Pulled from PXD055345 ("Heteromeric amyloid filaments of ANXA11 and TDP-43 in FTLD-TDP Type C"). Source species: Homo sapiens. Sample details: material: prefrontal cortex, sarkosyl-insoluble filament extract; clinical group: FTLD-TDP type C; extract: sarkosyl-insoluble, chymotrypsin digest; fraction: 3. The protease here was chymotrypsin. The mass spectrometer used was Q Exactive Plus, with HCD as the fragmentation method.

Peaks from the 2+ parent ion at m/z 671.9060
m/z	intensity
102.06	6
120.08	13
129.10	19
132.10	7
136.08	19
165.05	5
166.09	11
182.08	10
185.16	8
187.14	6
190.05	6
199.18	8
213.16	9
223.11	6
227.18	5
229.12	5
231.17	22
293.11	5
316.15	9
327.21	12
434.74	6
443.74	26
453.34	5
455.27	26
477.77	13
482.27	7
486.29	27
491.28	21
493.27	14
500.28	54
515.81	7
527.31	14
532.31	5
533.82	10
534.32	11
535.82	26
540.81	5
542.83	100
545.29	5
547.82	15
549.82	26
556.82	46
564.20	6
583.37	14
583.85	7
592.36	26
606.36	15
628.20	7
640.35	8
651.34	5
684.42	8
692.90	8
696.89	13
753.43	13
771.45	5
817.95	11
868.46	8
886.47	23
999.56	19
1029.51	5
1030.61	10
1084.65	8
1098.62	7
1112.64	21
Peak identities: 132.10 [y1], 231.17 [y2], 327.21 [b3], 455.27 [b4], 583.37 [b5], 684.42 [b6], 771.45 [b7], 886.47 [b8], 443.74 [b8 2+], 999.56 [b9], 500.28 [b9 2+], 1112.64 [b10], 556.82 [b10 2+], 606.36 [b11 2+], 213.16 [y2-H2O], 753.43 [b7-H2O], 868.46 [b8-H2O], 434.74 [b8-H2O 2+], 491.28 [b9-H2O 2+], 547.82 [b10-H2O 2+], 1084.65 [a10], 199.18 [internal LI-CO], 227.18 [internal LI], 229.12 [internal DL], 316.15 [internal SDL]
Best candidate: RAVQKTSDLIVL (0.99)
Theoretical neutral mass: 1341.7980 Da
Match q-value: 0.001
Source protein: TAR DNA-binding protein 43 (TARDBP, Q13148)
Protein positions: 98-109
Precursor neutral mass: 1341.797 Da
Specificity: one end was not made by the enzyme
Residues the ladder does not order: R1-V3